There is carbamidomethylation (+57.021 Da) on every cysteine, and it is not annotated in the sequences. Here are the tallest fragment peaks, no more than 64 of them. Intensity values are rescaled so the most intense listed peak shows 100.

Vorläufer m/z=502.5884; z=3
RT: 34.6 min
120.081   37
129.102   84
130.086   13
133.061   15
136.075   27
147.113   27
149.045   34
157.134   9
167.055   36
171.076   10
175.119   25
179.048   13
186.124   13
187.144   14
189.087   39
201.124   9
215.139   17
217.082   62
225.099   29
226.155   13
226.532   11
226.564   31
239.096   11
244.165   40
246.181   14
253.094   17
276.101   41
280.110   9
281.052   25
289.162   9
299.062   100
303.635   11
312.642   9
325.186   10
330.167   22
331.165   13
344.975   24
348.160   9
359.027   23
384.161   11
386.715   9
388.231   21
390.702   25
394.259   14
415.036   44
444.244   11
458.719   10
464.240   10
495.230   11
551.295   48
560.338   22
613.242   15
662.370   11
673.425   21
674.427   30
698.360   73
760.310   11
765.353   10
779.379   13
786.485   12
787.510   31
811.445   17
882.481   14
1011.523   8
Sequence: HDGGKEALFYVNR (0.99)
Molecular formula: C67H100N20O20 | Calculated monoisotopic mass: 1504.7423 Da | Intensity explained: 25% | Cleavages seen: 9 of 12 | Protein: Vitamin B12-dependent ribonucleotide reductase (Ferpe_0850, H9UBS3) | Protein positions: 528-540 | Protein's organism: Fervidobacterium pennivorans | Precursor neutral mass: 1504.743 Da
Peak annotations:
y1: 175.119
y2: 289.162
y3: 388.231
y4: 551.295
y5: 698.360
y6: 811.445
y7: 882.481
y8: 1011.523
b2: 253.094
b5: 495.230
b6²⁺: 312.642
b7²⁺: 348.160
b6-H2O²⁺: 303.635
a2: 225.099
immonium F: 120.081
immonium Y: 136.075

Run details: The sample originates from Fervidobacterium pennivorans DSM 9078. Sample conditions: strain: DSM 9078; genome: CP003260. For digestion, trypsin was used. These spectra were measured on Orbitrap Exploris 480.